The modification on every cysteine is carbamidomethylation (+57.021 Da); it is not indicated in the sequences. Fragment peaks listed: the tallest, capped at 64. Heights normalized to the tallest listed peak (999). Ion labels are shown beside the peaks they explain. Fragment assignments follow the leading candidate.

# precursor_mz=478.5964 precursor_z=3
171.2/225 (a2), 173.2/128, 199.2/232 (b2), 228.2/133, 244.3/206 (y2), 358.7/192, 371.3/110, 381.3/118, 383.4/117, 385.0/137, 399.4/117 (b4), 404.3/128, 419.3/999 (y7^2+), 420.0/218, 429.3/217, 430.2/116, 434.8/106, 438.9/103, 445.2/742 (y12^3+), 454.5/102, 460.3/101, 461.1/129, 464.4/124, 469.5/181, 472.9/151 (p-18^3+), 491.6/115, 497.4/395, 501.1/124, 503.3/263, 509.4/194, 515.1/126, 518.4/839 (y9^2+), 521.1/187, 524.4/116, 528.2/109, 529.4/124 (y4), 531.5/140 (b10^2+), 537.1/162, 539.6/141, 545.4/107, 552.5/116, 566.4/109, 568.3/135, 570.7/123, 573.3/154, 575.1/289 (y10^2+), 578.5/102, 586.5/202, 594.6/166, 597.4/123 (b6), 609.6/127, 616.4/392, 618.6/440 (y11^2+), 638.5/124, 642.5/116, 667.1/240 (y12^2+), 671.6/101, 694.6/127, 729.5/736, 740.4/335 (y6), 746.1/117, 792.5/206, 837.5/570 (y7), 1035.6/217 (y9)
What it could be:
- TPSLPTPPNREPK (0.99)
Elemental formula: C63H104N18O20
Theoretical neutral mass: 1432.7674 Da
Error: -0.0 ppm
Matched intensity: 44%
Bond coverage: 9 of 12
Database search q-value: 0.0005
Measured neutral mass: 1432.767 Da
Order taken from the database: P5-T6, P8-N9, P12-K13

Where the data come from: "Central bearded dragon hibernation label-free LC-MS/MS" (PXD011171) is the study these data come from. Sample from Pogona vitticeps. Proteins were digested with trypsin. Instrument = Orbitrap Fusion Lumos. Expect fragment mass errors of up to 0.5 m/z.